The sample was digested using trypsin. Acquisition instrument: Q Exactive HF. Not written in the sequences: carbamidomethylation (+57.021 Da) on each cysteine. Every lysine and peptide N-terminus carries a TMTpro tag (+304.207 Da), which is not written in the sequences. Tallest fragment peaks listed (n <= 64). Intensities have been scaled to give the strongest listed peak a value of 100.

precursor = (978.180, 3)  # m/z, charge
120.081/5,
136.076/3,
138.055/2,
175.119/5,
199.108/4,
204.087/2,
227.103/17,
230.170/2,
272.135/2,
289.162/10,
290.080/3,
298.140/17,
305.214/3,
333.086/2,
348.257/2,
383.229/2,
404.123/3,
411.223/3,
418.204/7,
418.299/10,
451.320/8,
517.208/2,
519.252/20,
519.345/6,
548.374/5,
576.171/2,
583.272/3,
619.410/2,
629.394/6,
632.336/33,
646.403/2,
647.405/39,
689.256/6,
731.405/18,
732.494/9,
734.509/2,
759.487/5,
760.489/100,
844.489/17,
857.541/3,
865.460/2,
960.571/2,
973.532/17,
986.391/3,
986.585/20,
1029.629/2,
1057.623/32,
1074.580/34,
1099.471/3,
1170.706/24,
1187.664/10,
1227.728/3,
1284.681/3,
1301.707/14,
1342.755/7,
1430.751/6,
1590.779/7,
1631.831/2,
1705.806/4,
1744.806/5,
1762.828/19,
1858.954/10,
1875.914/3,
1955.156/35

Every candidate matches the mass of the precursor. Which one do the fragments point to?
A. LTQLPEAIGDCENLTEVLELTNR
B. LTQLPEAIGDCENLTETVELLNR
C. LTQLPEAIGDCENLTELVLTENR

Final answer: C, LTQLPEAIGDCENLTELVLTENR. Matches (b and y ions) = 25 for A, 24 for B and 28 for C.

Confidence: secure, 99%
Identified fragments: 175.119 (y1+), 199.108 (int(PE-CO)), 227.103 (int(PE)), 272.135 (y2-NH3+), 289.162 (y2+), 290.080 (int(CE)), 298.140 (int(PEA)), 305.214 (whole tag), 333.086 (int(GDC)), 404.123 (int(CEN)), 411.223 (int(LPEA)), 418.204 (y3+), 418.299 (b1+), 517.208 (int(CENL)), 519.252 (y4+), 519.345 (b2+), 583.272 (int(PEAIGD)), 619.410 (a3+), 629.394 (b3-H2O+), 632.336 (y5+), 647.405 (b3+), 731.405 (y6+), 732.494 (a4+), 760.489 (b4+), 844.489 (y7+), 857.541 (b5+), 973.532 (y8+), 986.585 (b6+), 1029.629 (a7+), 1057.623 (b7+), 1074.580 (y9+), 1170.706 (b8+), 1187.664 (y10+), 1227.728 (b9+), 1284.681 (y11-NH3+), 1301.707 (y11+), 1342.755 (b10+), 1430.751 (y12+), 1590.779 (y13+), 1631.831 (b12+), 1705.806 (y14+), 1744.806 (y15-H2O+), 1762.828 (y15+), 1858.954 (b14+), 1875.914 (y16+)